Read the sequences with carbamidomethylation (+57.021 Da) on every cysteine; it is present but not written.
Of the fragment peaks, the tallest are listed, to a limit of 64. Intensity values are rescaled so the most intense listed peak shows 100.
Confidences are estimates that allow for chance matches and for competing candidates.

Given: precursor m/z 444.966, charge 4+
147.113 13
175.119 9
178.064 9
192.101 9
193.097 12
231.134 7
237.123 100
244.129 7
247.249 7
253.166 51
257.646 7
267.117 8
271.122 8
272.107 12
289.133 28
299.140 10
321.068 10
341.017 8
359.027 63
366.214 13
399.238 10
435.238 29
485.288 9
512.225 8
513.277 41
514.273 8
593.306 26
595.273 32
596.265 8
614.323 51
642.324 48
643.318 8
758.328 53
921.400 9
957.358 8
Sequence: LRENELTYYCCKK [secure, 99%]
Elemental formula: C76H121N21O24S2 | Calculated mass: 1775.8335 Da | Backbone bonds with an ion: 8 of 12 | Protein: CD59 glycoprotein (CD59, P13987) | Protein's organism: Homo sapiens | Residues whose order the peaks leave open: L1-E3, L6-T7, C11-K12
Ions assigned:
| m/z | ion |
|---|---|
| 147.113 | y1 |
| 253.166 | b2-NH3 |
| 399.238 | b3 |
| 435.238 | y3 |
| 485.288 | a4 |
| 513.277 | b4 |
| 595.273 | y4 |
| 642.324 | b5 |
| 758.328 | y5 |
| 921.400 | y6 |

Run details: The sample comes from Homo sapiens. The study compares decellularized lung scaffolds from healthy donors and idiopathic pulmonary fibrosis (IPF) patients for biomechanics and matrisome composition. Healthy primary lung fibroblasts were repopulated onto both scaffold types in heavy SILAC medium and followed for up to 9 days, so newly made (heavy) proteins could be told apart from preexisting scaffold (light) proteins. Lyophilized scaffold slices homogenized in 8 M urea, reduced, alkylated, trypsin digested, desalted on C18 or SOLA-SPE; 1 µg peptides on 25 cm EASY-spray column, EASY-nLC 1000, 60 min gradient, Q Exactive Plus top-15 DDA. Sample details: clinical group: healthy. The protease used was trypsin. The experiment used HCD for fragmentation.